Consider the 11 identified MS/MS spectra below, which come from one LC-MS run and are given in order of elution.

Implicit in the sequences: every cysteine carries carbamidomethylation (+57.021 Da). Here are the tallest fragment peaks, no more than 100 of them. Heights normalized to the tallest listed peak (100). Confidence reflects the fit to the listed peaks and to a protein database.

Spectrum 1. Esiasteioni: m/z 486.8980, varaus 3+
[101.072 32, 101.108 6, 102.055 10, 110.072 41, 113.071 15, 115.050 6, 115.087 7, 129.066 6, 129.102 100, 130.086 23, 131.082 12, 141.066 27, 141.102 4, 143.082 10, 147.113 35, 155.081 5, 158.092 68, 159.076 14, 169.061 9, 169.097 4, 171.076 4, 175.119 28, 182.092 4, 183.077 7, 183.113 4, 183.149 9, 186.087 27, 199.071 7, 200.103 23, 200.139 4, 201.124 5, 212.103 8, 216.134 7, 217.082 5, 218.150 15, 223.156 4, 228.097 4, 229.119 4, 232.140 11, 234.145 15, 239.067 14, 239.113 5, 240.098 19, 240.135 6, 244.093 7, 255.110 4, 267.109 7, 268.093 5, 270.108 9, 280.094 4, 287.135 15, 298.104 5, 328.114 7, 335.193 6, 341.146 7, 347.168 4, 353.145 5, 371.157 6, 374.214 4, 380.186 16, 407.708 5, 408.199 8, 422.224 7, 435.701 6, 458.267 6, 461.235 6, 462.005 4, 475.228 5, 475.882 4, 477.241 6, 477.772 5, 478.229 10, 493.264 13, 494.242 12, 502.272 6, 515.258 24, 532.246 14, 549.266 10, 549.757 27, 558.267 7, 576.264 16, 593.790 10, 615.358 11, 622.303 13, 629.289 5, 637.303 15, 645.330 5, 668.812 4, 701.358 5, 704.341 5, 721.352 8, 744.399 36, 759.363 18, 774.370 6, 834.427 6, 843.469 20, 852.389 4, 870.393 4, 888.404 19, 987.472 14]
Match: NASAQVEHEASTSK
Conf.: confident, 99%
Calculated mass: 1457.6746 Da
Order taken from the database: N1-A2
Fragment assignments:
| m/z | ion |
|---|---|
| 147.113 | y1 |
| 234.145 | y2 |
| 335.193 | y3 |
| 422.224 | y4 |
| 493.264 | y5 |
| 622.303 | y6 |
| 759.363 | y7 |
| 380.186 | y7²⁺ |
| 888.404 | y8 |
| 987.472 | y9 |
| 494.242 | y9²⁺ |
| 558.267 | y10²⁺ |
| 593.790 | y11²⁺ |
| 637.303 | y12²⁺ |
| 186.087 | b2 |
| 129.102 | y1-H2O |
| 130.086 | y1-NH3 |
| 216.134 | y2-H2O |
| 870.393 | y8-H2O |
| 435.701 | y8-H2O²⁺ |
| 549.266 | y10-H2O²⁺ |
| 549.757 | y10-NH3²⁺ |
| 169.061 | b2-NH3 |
| 255.110 | b3-H2O |
| 158.092 | a2 |
| 287.135 | int. SAQ |
| 101.072 | imm(Q) |
| 101.108 | imm(K) |
| 102.055 | imm(E) |
| 110.072 | imm(H) |

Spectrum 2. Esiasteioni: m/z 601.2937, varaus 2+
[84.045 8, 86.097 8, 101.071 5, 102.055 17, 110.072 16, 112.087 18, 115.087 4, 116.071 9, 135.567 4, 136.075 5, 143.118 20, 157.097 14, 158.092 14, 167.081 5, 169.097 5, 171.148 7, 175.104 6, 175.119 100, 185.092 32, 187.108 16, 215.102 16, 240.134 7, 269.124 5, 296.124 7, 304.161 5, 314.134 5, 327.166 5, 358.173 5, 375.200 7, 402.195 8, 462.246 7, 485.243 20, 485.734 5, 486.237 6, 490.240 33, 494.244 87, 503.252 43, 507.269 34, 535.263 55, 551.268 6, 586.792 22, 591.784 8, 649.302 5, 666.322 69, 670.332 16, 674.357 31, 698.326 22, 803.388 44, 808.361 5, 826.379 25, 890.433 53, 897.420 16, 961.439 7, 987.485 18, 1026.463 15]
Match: VDPSEGNTQVR
Conf.: confident, 99%
Calculated mass: 1200.5735 Da
Order taken from the database: V1-D2, S4-E5, G6-V10
Fragment assignments:
| m/z | ion |
|---|---|
| 175.119 | y1 |
| 674.357 | y6 |
| 890.433 | y8 |
| 987.485 | y9 |
| 494.244 | y9²⁺ |
| 215.102 | b2 |
| 158.092 | y1-NH3 |
| 485.243 | y9-H2O²⁺ |
| 485.734 | y9-NH3²⁺ |
| 187.108 | a2 |
| 296.124 | int. PSE-H2O |
| 314.134 | int. PSE |
| 84.045 | imm(E-H2O) |
| 101.071 | imm(Q) |
| 102.055 | imm(E) |
| 112.087 | imm(R-NH3) |
| 486.237 | y9-NH3²⁺ iso1 |

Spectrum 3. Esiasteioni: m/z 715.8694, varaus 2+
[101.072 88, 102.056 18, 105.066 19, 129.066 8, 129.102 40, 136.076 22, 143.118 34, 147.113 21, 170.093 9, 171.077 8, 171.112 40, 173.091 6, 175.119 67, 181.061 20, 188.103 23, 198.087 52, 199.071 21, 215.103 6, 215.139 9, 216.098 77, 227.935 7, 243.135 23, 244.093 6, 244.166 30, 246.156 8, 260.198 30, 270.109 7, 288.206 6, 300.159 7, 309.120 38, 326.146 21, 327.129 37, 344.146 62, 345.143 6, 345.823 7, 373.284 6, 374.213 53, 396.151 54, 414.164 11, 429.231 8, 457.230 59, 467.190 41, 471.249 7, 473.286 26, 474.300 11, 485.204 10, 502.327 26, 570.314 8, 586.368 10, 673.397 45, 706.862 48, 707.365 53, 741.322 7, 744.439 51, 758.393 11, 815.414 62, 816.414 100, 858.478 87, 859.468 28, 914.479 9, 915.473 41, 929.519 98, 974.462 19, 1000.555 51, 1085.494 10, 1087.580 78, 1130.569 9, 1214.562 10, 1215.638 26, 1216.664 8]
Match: QSQSAANASLVGAAR
Conf.: confident, 99%
Calculated mass: 1429.7274 Da
Order taken from the database: Q1-S2, G12-A13
Fragment assignments:
| m/z | ion |
|---|---|
| 175.119 | y1 |
| 246.156 | y2 |
| 374.213 | y4 |
| 473.286 | y5 |
| 586.368 | y6 |
| 673.397 | y7 |
| 744.439 | y8 |
| 858.478 | y9 |
| 929.519 | y10 |
| 1000.555 | y11 |
| 1087.580 | y12 |
| 1215.638 | y13 |
| 216.098 | b2 |
| 198.087 | b2-H2O |
| 199.071 | b2-NH3 |
| 326.146 | b3-H2O |
| 327.129 | b3-NH3 |
| 414.164 | b4-NH3 |
| 485.204 | b5-NH3 |
| 741.322 | b8-NH3 |
| 101.072 | a1 |
| 188.103 | a2 |
| 706.862 | precursor-H2O²⁺ |
| 707.365 | precursor-NH3²⁺ |
| 129.066 | int. GA |

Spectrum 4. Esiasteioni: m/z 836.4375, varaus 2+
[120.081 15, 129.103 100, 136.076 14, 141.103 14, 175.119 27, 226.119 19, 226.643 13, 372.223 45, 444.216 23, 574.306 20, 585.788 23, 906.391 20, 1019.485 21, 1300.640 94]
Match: KDKPAILFEGEPGDR
Conf.: fairly confident, 90%
Calculated mass: 1670.8628 Da
Order taken from the database: K1-K3, P4-I6, F8-E11, P12-D14
Fragment assignments:
| m/z | ion |
|---|---|
| 175.119 | y1 |
| 444.216 | y4 |
| 906.391 | y8 |
| 1019.485 | y9 |
| 1300.640 | y12 |
| 372.223 | b3 |
| 226.119 | b2-H2O |
| 120.081 | imm(F) |

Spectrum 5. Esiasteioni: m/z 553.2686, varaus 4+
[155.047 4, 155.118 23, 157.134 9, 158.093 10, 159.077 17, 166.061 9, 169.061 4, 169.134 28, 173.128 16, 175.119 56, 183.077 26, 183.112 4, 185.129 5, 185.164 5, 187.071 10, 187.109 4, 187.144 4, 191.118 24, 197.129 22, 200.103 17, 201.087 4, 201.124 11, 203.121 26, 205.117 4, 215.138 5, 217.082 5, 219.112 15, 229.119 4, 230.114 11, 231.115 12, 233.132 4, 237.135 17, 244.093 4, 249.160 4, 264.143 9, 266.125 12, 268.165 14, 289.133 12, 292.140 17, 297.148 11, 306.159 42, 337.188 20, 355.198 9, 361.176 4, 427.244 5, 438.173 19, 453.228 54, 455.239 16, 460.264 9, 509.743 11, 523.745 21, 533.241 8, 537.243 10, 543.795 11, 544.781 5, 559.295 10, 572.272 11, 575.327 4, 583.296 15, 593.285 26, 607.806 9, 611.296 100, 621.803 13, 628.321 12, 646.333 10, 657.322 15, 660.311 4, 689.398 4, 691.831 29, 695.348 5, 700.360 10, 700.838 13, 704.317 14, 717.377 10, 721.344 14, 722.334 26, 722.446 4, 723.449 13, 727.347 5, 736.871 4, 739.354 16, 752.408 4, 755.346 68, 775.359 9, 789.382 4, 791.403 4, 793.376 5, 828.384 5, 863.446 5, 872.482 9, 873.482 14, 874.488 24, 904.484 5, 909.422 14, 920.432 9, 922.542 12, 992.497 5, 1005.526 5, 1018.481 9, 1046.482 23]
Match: AFVHQGDPGHPVASAQGTFMR
Conf.: confident, 99%
Calculated mass: 2209.0487 Da
Order taken from the database: A1-F2, V3-H4, G6-D7, P8-G9, G17-T18
Fragment assignments:
| m/z | ion |
|---|---|
| 175.119 | y1 |
| 306.159 | y2 |
| 453.228 | y3 |
| 611.296 | y5 |
| 739.354 | y6 |
| 219.112 | b2 |
| 455.239 | b4 |
| 583.296 | b5 |
| 755.346 | b7 |
| 909.422 | b9 |
| 1046.482 | b10 |
| 523.745 | b10²⁺ |
| 572.272 | b11²⁺ |
| 621.803 | b12²⁺ |
| 657.322 | b13²⁺ |
| 700.838 | b14²⁺ |
| 1018.481 | b20²⁺ |
| 158.093 | y1-NH3 |
| 289.133 | y2-NH3 |
| 537.243 | y4-NH3 |
| 593.285 | y5-H2O |
| 297.148 | y5-H2O²⁺ |
| 721.344 | y6-H2O |
| 722.334 | y6-NH3 |
| 361.176 | y6-H2O²⁺ |
| 691.831 | b14-H2O²⁺ |
| 727.347 | b15-H2O²⁺ |
| 191.118 | a2 |
| 427.244 | a4 |
| 159.077 | int. AS |
| 169.134 | int. PV-CO |
| 197.129 | int. PV |
| 200.103 | int. AQ |
| 230.114 | int. ASA |
| 237.135 | int. VH |
| 266.125 | int. HQ |
| 268.165 | int. PVA |
| 292.140 | int. PGH |
| 355.198 | int. PVAS |
| 438.173 | int. HQGD |
| 559.295 | int. PGHPVA |

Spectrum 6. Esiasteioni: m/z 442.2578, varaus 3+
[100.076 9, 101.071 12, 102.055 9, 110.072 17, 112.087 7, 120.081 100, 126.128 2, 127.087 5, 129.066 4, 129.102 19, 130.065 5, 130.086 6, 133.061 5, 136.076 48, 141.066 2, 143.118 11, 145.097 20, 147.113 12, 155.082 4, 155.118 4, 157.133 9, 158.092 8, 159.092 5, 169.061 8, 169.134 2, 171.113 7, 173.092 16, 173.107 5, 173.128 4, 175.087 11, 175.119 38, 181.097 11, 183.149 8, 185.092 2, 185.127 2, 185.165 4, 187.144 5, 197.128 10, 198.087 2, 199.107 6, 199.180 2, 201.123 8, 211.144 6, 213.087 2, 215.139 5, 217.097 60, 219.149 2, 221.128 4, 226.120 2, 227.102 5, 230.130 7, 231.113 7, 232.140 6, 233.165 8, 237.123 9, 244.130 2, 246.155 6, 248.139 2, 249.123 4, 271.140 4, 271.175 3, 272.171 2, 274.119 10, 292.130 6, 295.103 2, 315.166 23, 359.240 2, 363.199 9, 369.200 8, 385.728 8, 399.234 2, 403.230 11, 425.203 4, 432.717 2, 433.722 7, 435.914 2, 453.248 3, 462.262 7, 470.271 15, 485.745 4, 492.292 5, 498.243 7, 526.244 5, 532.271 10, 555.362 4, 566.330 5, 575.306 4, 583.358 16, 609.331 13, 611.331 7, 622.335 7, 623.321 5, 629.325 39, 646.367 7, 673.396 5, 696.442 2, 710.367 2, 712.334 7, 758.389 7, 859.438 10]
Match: KAAQALLPEVER
Conf.: confident, 99%
Calculated mass: 1323.7510 Da
Order taken from the database: K1-A3, V10-E11
Fragment assignments:
| m/z | ion |
|---|---|
| 175.119 | y1 |
| 403.230 | y3 |
| 532.271 | y4 |
| 629.325 | y5 |
| 315.166 | y5²⁺ |
| 271.175 | b3 |
| 399.234 | b4 |
| 470.271 | b5 |
| 583.358 | b6 |
| 696.442 | b7 |
| 158.092 | y1-NH3 |
| 363.199 | y6-NH3²⁺ |
| 127.087 | b3-H2O²⁺ |
| 453.248 | b5-NH3 |
| 566.330 | b6-NH3 |
| 555.362 | a6 |
| 271.140 | int. AAQ |
| 101.071 | imm(Q) |
| 102.055 | imm(E) |
| 112.087 | imm(R-NH3) |
Probably co-isolated: ATYQTFLEHGR (3+), giving b2 173.092, y2 232.140, y3 369.200, y4 498.243, b6 712.334, y6 758.389, y7 859.438

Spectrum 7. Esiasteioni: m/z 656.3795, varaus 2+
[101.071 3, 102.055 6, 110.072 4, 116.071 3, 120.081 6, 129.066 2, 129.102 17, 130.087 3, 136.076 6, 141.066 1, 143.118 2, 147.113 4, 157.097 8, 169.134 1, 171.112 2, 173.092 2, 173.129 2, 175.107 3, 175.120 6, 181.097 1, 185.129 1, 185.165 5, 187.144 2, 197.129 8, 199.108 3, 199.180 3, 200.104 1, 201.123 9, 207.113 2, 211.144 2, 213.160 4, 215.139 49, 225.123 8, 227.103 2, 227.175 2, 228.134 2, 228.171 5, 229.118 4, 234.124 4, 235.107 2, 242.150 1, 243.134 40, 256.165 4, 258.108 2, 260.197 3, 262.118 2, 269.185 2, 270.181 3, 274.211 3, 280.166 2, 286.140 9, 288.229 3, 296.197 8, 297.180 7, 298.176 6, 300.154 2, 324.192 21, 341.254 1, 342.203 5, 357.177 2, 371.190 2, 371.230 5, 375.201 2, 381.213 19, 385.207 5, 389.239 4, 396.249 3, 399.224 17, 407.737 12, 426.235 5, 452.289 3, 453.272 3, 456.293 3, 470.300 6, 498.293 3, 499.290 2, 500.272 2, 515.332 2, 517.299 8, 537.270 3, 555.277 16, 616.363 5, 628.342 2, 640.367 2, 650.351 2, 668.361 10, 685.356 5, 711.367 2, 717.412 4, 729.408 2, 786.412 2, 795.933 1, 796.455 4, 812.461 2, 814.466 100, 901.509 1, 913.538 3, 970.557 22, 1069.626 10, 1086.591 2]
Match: ELVGVPTVQEIK
Conf.: confident, 99%
Calculated mass: 1310.7446 Da
Order taken from the database: E1-L2
Fragment assignments:
| m/z | ion |
|---|---|
| 147.113 | y1 |
| 260.197 | y2 |
| 389.239 | y3 |
| 517.299 | y4 |
| 616.363 | y5 |
| 717.412 | y6 |
| 814.466 | y7 |
| 407.737 | y7²⁺ |
| 913.538 | y8 |
| 970.557 | y9 |
| 1069.626 | y10 |
| 243.134 | b2 |
| 342.203 | b3 |
| 399.224 | b4 |
| 498.293 | b5 |
| 129.102 | y1-H2O |
| 130.087 | y1-NH3 |
| 371.230 | y3-H2O |
| 499.290 | y4-H2O |
| 500.272 | y4-NH3 |
| 796.455 | y7-H2O |
| 225.123 | b2-H2O |
| 324.192 | b3-H2O |
| 381.213 | b4-H2O |
| 102.055 | a1 |
| 215.139 | a2 |
| 470.300 | a5 |
| 157.097 | int. VG |
| 169.134 | int. VP-CO |
| 171.112 | int. PT-CO |
| 173.129 | int. TV-CO |
| 181.097 | int. PT-H2O |
| 185.165 | int. LV-CO |
| 197.129 | int. VP |
| 199.108 | int. PT |
| 201.123 | int. TV |
| 213.160 | int. LV |
| 228.134 | int. VQ |
| 256.165 | int. VGV |
| 258.108 | int. QE |
| 270.181 | int. LVG |
| 280.166 | int. VPT-H2O |
| 298.176 | int. VPT |
| 357.177 | int. VQE |
| 371.190 | int. QEI |
| 426.235 | int. PTVQ |
| 555.277 | int. PTVQE |
| 668.361 | int. PTVQEI |
| 101.071 | imm(Q) |

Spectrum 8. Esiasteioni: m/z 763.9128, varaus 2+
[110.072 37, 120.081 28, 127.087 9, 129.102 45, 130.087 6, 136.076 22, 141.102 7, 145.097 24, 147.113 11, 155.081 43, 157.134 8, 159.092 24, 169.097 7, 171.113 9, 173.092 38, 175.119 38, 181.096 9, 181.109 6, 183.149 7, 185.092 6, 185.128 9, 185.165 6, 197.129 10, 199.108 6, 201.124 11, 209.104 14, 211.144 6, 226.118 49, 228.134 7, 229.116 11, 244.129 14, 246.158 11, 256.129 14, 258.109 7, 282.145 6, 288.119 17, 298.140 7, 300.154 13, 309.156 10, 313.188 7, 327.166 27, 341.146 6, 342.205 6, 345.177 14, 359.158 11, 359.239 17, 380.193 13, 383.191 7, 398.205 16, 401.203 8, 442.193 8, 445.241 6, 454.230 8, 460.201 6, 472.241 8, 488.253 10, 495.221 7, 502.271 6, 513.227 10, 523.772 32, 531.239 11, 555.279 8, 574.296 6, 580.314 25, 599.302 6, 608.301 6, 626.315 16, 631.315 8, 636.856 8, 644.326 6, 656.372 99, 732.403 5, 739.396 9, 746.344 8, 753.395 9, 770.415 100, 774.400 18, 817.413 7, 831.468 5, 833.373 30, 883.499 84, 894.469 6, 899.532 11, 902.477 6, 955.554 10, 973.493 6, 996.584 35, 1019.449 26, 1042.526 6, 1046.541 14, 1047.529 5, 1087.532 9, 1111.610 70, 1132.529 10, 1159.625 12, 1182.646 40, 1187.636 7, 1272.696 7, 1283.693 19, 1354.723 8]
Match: ATATADLLNPAELAR
Conf.: confident, 99%
Calculated mass: 1525.8100 Da
Order taken from the database: A1-T2, P10-E12
Fragment assignments:
| m/z | ion |
|---|---|
| 175.119 | y1 |
| 246.158 | y2 |
| 359.239 | y3 |
| 656.372 | y6 |
| 770.415 | y7 |
| 883.499 | y8 |
| 996.584 | y9 |
| 1111.610 | y10 |
| 1182.646 | y11 |
| 1283.693 | y12 |
| 1354.723 | y13 |
| 173.092 | b2 |
| 244.129 | b3 |
| 345.177 | b4 |
| 531.239 | b6 |
| 644.326 | b7 |
| 753.395 | y7-NH3 |
| 155.081 | b2-H2O |
| 226.118 | b3-H2O |
| 327.166 | b4-H2O |
| 398.205 | b5-H2O |
| 513.227 | b6-H2O |
| 626.315 | b7-H2O |
| 739.396 | b8-H2O |
| 145.097 | a2 |
| 141.102 | int. PA-CO |
| 157.134 | int. LA-CO |
| 169.097 | int. PA |
| 185.128 | int. LA |
| 201.124 | int. DL-CO |
| 228.134 | int. LN |
| 229.116 | int. DL |
| 288.119 | int. TAD |
| 298.140 | int. PAE |
| 300.154 | int. ADL |
| 342.205 | int. DLL |
| 359.158 | int. ATAD |
| 401.203 | int. TADL |
Probably co-isolated: HAAERPEALALLWSDEAGQAR (3+), giving b2 209.104, y5 502.271, y6 631.315, y7 746.344, y8 833.373, y9 1019.449, b10 1046.541, b11 1159.625

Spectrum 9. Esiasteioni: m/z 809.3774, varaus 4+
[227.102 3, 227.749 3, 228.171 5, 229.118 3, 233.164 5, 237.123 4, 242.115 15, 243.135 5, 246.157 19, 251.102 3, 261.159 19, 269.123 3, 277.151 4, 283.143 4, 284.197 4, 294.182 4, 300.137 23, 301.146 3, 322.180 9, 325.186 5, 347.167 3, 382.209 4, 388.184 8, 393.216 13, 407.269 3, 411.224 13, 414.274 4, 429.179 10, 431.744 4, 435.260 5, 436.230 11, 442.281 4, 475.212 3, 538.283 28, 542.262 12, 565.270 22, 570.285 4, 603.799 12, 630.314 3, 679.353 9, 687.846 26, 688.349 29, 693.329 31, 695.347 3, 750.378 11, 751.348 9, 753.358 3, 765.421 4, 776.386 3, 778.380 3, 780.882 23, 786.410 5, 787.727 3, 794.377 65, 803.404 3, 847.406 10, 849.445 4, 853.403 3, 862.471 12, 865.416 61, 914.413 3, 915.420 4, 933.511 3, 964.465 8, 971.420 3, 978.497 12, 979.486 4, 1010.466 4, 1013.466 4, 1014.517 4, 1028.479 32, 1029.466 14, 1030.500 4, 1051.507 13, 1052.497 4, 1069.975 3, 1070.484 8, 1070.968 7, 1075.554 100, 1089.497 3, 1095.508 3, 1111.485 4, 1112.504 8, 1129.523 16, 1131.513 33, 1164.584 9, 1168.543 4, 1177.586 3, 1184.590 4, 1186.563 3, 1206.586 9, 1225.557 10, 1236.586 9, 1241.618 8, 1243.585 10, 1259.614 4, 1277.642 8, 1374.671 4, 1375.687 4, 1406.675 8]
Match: STAQSLLDYVPHGATTEGYGGTYATQENFR
Conf.: fairly confident, 90%
Calculated mass: 3233.4901 Da
Order taken from the database: S1-Q4, L6-Y9, V10-Y19, N28-R30
Fragment assignments:
| m/z | ion |
|---|---|
| 436.230 | y3 |
| 565.270 | y4 |
| 283.143 | y4²⁺ |
| 693.329 | y5 |
| 347.167 | y5²⁺ |
| 794.377 | y6 |
| 865.416 | y7 |
| 1028.479 | y8 |
| 1129.523 | y9 |
| 1186.563 | y10 |
| 1243.585 | y11 |
| 388.184 | b4 |
| 475.212 | b5 |
| 979.486 | b9 |
| 847.406 | y7-H2O |
| 1010.466 | y8-H2O |
| 1112.504 | y9-NH3 |
| 1168.543 | y10-H2O |
| 1225.557 | y11-H2O |
| 1069.975 | y20-H2O²⁺ |
| 1070.484 | y20-NH3²⁺ |
| 242.115 | b3-H2O |
| 570.285 | b6-H2O |
| 1095.508 | b22-NH3²⁺ |
Probably co-isolated: EIPAMPGGGISFVDAR (2+), giving b2 243.135, y2 246.157, b4 411.224, b5 542.262, b8 753.358, y10 978.497, y11 1075.554, y12 1206.586

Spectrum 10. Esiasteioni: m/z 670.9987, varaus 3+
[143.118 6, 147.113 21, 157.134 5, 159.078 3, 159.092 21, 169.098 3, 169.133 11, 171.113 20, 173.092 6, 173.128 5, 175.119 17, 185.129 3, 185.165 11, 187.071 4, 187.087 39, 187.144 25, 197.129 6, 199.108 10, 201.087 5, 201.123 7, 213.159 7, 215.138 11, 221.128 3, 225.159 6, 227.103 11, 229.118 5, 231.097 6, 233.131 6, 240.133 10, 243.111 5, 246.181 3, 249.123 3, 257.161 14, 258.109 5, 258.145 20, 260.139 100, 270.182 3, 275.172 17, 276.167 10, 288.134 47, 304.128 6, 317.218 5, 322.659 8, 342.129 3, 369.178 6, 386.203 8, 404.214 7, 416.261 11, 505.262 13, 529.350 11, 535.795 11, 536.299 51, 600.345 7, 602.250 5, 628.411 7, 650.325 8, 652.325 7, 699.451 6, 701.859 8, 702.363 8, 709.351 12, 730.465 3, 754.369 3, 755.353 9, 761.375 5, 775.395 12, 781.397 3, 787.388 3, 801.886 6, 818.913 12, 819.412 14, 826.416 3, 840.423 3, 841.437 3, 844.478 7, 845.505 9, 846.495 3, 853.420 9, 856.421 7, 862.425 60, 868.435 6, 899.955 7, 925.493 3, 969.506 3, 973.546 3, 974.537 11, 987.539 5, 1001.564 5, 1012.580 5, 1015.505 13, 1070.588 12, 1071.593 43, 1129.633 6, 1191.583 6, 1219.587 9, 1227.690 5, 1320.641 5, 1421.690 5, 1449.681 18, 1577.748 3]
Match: TWSSFYNRIFGFTEQK
Conf.: confident, 99%
Calculated mass: 2009.9636 Da
Order taken from the database: T1-W2, Y6-R8
Fragment assignments:
| m/z | ion |
|---|---|
| 147.113 | y1 |
| 275.172 | y2 |
| 404.214 | y3 |
| 505.262 | y4 |
| 652.325 | y5 |
| 709.351 | y6 |
| 856.421 | y7 |
| 969.506 | y8 |
| 701.859 | y11²⁺ |
| 775.395 | y12²⁺ |
| 818.913 | y13²⁺ |
| 862.425 | y14²⁺ |
| 288.134 | b2 |
| 257.161 | y2-H2O |
| 258.145 | y2-NH3 |
| 386.203 | y3-H2O |
| 853.420 | y14-H2O²⁺ |
| 260.139 | a2 |
| 159.092 | imm(W) |
| 702.363 | y11²⁺ iso1 |
| 819.412 | y13²⁺ iso1 |
Probably co-isolated: LKAEIFLGEPTDAVLGLAR (3+), giving y1 175.119, y4 416.261, y5 529.350, y6 628.411, y7 699.451, b9 1001.564, y10 1012.580

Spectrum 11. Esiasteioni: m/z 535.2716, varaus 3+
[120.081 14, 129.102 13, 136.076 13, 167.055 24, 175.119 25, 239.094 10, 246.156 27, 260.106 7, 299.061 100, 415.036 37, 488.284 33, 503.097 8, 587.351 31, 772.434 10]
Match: ESLIEEMGQVLEAR
Conf.: fairly confident, 90%
Calculated mass: 1602.7923 Da
Order taken from the database: E1-M7, G8-Q9, L11-E12
Fragment assignments:
| m/z | ion |
|---|---|
| 175.119 | y1 |
| 246.156 | y2 |
| 488.284 | y4 |
| 587.351 | y5 |
| 772.434 | y7 |

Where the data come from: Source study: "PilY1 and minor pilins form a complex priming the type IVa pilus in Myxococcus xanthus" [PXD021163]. The sample comes from Myxococcus xanthus DK 1622. Conditions of this sample: strain: DK1622 derivative. Digest: trypsin. MS/MS acquired on Q Exactive.